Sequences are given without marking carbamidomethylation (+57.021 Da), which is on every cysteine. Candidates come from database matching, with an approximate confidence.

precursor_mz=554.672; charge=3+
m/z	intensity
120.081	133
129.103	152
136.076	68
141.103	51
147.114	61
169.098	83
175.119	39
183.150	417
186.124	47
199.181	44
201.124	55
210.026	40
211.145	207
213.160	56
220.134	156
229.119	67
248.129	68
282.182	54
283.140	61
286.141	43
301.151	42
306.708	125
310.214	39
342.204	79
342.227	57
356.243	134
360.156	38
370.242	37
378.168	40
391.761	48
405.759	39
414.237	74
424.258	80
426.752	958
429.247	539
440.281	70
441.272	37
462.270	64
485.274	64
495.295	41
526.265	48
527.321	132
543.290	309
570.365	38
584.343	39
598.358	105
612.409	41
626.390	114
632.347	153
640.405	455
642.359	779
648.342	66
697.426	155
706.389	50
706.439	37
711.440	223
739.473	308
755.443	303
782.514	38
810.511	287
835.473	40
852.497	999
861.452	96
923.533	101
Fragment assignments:
y1 147.114
y4 429.247
y5 543.290
y6 642.359
y7 755.443
y8 852.497
y8²⁺ 426.752
y9 923.533
y9²⁺ 462.270
b4 414.237
b5 527.321
b6 640.405
b7 739.473
b7²⁺ 370.242
b8 810.511
b8²⁺ 405.759
y1-H2O 129.103
y5-NH3 526.265
y8-NH3 835.473
b3-NH3 282.182
b3-H2O²⁺ 141.103
a6 612.409
a8 782.514
internal AP 169.098
internal PI-CO 183.150
internal GK 186.124
internal DI-CO 201.124
internal PI 211.145
internal LV 213.160
internal DI 229.119
internal PGQ 283.140
internal GKD 301.151
internal PIV 310.214
internal DIL 342.204
internal PIVN 424.258
internal DILV 441.272
First choice: LGKDILVAPIVNPGQK (prob. 99%)
Share of listed intensity explained: 76%
Backbone bonds with an ion: 10 of 15
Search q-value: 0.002
Precursor neutral mass: 1660.994 Da
Stretches of unproven order: L1-D4, P13-Q15

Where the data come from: Digestion was done with trypsin. Mass spectrometer: Q Exactive. Fragmentation method: HCD.